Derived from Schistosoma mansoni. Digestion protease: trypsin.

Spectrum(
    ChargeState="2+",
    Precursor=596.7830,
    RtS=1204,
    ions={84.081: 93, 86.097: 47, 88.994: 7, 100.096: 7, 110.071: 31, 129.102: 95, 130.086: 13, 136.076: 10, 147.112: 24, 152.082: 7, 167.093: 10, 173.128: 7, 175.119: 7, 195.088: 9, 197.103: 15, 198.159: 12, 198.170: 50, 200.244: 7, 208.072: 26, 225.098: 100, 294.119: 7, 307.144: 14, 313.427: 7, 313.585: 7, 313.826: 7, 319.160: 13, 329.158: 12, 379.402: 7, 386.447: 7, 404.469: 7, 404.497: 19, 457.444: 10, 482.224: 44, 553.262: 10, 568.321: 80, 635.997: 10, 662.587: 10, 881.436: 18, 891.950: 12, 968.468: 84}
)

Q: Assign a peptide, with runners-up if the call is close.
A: SHSNITAYGDK
Match probability: 99%

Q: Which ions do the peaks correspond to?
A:
147.112	y1
319.160	y3
482.224	y4
553.262	y5
881.436	y8
968.468	y9
225.098	b2
129.102	y1-18
130.086	y1-17
294.119	b3-18
197.103	a2
84.081	imm(K-17)
86.097	imm(L/I)
110.071	imm(H)
136.076	imm(Y)

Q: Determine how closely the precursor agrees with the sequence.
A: Error -0.5 ppm vs. calculated m/z 596.7833.